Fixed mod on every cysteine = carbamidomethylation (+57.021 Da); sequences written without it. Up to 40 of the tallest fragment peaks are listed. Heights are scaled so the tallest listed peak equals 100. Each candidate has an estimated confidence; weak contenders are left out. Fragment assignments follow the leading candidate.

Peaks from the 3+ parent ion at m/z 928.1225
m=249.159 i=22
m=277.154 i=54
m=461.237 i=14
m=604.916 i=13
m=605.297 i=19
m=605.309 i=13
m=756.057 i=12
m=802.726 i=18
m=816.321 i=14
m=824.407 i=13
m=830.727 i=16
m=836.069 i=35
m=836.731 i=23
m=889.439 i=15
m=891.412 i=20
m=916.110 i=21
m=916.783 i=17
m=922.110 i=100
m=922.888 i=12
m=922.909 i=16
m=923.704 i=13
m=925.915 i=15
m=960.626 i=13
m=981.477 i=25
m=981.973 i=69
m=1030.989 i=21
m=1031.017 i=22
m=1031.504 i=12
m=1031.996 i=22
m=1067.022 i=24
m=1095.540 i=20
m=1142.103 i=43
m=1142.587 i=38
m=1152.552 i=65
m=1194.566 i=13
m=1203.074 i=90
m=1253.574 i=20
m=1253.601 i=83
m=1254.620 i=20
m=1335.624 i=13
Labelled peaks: y17^2+ (981.973), y18^2+ (1031.504), y19^2+ (1067.022), y20^2+ (1095.540), y21^2+ (1152.552), y22^2+ (1203.074), y23^2+ (1253.601), y23^3+ (836.069), b2 (277.154), y22-17^2+ (1194.566), b4-18 (461.237), a2 (249.159), parent-18^3+ (922.110), y18^2+ M+1 (1031.996)
Leading candidate: IYTTNGAVADYFSTYGVTDISN[Deamidated]PRR
Estimated confidence: 45%
Lower-ranked matches: none

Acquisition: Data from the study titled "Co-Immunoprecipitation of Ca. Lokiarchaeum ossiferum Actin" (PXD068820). Organism: Candidatus Lokiarchaeum ossiferum. Conditions of this sample: material: formaldehyde-crosslinked cell lysate; treatment: anti-Lokiactin antibody pull-down; extract: immunoprecipitation, on-bead digest. The proteins had been digested by trypsin. The measurements were made on timsTOF HT.